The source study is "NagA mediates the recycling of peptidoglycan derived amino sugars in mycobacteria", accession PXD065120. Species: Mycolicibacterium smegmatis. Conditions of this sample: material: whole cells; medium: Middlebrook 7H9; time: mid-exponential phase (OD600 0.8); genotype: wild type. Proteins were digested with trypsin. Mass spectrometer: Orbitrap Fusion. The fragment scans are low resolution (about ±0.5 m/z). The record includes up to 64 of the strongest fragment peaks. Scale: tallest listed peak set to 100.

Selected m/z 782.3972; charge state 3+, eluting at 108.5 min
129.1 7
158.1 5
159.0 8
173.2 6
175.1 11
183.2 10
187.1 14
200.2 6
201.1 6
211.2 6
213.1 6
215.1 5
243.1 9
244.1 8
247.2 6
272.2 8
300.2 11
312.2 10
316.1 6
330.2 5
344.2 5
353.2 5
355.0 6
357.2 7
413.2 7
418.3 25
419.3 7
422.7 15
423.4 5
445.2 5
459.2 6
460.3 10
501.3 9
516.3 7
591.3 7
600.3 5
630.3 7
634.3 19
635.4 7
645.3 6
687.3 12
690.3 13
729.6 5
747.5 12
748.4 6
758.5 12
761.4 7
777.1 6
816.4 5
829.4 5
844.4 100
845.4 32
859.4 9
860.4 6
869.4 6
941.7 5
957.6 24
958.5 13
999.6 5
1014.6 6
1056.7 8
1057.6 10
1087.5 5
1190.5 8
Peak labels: {"y1 +R": 175.1, "y3 +GW": 418.3, "y5 +TD": 634.3, "y6 +L": 747.5, "y7 +P": 844.4, "y7^2+": 422.7, "y8 +L": 957.6, "y9 +V": 1056.7, "b2 +AG": 129.1, "b3 +A": 200.2, "b6 +EDF": 591.3, "b7 +V": 690.3, "b13": 1190.5, "b14^2+ +V": 645.3, "y1-NH3": 158.1, "y2-NH3": 344.2, "y4-NH3": 516.3, "b9-H2O": 816.4, "b12-H2O": 1057.6, "imm W": 159.0, "y3 M+1": 419.3, "y5 M+1": 635.4, "y6 M+1": 748.4, "y7 M+1": 845.4, "y8 M+1": 958.5}
Top hit: AGAEDFVSGLGADVVLPLTDGWR
Certainty: confident
Modifications: none | Formula: C105H161N27O34 | Calculated monoisotopic mass: 2344.1699 Da | Mass error: -0.1 ppm | Matched intensity: 57% | Bond coverage: 12 of 22 | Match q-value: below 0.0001 | Taxon: Mycolicibacterium smegmatis